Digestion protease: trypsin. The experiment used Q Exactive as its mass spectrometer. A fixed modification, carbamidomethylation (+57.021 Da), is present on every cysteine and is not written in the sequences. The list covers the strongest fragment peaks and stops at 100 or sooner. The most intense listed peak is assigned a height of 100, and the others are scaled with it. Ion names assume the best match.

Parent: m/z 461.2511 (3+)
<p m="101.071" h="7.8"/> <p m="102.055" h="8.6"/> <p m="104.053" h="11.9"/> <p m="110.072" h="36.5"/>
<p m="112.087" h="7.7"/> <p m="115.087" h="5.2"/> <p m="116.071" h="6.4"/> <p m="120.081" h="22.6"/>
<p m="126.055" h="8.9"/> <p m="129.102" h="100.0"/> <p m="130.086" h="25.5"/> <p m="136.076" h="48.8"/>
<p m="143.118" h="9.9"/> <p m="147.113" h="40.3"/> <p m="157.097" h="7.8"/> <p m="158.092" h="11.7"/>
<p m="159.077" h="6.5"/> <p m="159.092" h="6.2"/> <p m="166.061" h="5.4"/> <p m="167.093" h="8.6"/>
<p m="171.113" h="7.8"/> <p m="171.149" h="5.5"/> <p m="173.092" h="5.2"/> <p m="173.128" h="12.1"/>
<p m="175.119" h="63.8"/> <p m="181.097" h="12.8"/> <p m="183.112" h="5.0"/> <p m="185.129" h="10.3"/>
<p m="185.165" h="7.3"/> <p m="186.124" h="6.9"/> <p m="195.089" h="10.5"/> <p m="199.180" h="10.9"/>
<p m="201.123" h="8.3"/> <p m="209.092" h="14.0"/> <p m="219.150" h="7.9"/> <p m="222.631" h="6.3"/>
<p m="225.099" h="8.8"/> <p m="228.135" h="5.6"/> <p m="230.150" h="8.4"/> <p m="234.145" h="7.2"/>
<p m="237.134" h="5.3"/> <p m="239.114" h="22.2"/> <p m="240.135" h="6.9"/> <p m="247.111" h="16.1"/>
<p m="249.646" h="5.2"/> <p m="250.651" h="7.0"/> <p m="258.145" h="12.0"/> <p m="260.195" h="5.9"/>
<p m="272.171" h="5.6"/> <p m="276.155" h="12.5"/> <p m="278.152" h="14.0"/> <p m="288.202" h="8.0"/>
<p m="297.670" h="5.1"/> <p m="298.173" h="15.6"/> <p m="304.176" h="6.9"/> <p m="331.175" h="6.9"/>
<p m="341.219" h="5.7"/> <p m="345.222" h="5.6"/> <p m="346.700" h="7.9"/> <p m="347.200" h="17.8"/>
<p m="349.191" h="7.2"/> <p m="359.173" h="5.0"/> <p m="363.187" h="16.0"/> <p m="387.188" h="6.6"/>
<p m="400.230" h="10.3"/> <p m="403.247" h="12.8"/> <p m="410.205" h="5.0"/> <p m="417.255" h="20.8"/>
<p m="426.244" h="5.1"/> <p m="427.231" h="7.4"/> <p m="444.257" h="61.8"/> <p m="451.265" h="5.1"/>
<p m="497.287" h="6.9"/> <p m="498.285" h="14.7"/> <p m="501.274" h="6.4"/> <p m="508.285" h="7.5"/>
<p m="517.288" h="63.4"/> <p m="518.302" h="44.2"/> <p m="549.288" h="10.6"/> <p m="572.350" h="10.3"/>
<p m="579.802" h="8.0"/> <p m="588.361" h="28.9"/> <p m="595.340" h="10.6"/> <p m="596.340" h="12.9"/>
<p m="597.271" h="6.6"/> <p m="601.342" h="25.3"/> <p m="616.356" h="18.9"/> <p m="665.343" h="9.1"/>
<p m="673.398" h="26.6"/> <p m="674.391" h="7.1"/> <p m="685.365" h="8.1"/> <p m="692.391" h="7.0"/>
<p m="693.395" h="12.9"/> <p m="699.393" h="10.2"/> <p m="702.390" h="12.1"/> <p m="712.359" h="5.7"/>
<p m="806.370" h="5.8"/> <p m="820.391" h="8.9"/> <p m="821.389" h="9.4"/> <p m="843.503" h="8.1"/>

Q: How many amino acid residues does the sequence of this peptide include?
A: Number of residues: 12.

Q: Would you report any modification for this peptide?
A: Yes, it is modified: oxidation on M7.

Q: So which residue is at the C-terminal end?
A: R (arginine).

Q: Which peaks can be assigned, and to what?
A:
175.119,y1
417.255,y4
518.302,y5
665.343,y6
304.176,b2
403.247,b3
517.288,b4
616.356,b5
158.092,y1-NH3
400.230,y4-NH3
501.274,y5-NH3
250.651,y5-H2O^2
601.342,y6-CH4SO
702.390,y7-CH4SO
699.393,b6-H2O
588.361,a5
104.053,immonium M
112.087,immonium R-NH3
120.081,immonium F

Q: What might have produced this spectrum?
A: {"RFVNVTM[+15.9949]TGGKR": "99%"}

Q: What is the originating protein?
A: 40S ribosomal protein S30 (NCU09089, V5INR8), residues 43 to 54.

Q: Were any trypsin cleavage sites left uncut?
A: missed=2; after R1 and K11.

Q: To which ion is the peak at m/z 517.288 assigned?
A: The peak at m/z 517.288 is b4: the first 4 residues (RFVN), charge 1+.